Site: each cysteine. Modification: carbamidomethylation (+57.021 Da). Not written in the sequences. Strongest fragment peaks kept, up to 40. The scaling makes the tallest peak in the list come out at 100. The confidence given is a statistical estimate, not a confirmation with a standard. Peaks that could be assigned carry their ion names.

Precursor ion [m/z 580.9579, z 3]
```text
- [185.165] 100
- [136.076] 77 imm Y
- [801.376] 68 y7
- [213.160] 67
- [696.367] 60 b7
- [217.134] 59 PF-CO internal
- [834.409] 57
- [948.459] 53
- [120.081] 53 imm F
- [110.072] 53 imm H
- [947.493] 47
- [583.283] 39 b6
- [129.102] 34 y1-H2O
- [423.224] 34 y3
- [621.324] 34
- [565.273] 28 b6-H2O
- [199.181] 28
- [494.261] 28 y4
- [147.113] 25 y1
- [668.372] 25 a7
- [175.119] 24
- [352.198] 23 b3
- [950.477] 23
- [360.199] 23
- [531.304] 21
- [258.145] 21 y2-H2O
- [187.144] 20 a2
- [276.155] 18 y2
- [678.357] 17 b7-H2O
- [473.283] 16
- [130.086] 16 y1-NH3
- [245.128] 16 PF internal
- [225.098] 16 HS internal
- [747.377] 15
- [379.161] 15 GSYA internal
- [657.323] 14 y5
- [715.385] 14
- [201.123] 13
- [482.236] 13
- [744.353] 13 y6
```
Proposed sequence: TLHSSGLPFGSYAFEK, almost certain, 99%
Share of listed intensity explained: 58%
Bonds covered: 10 of 15
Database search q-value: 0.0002
Protein: Cell surface hyaluronidase (Cemip2, Q5FWI3)
Location: 246-261
Observed mass: 1739.852 Da
Residues the ladder does not order: T1-H3, S4-G6, P8-F9
Further peaks fit a co-eluting peptide: VLISTDVWAR [z=2] - y1 = 175.119, b2 = 213.160, y4 = 531.304, y6 = 747.377, y7 = 834.409, y8 = 947.493

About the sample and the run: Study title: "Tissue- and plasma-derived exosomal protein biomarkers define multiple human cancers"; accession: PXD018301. Species listed for the study: Homo sapiens and Mus musculus. The sample: strain: Pan02 (pancreatic cancer cell line); material: exosomes from cell culture supernatant; extract: sequential ultracentrifugation, tryptic digest. Proteins were proteolysed with trypsin. Fragmentation used: HCD.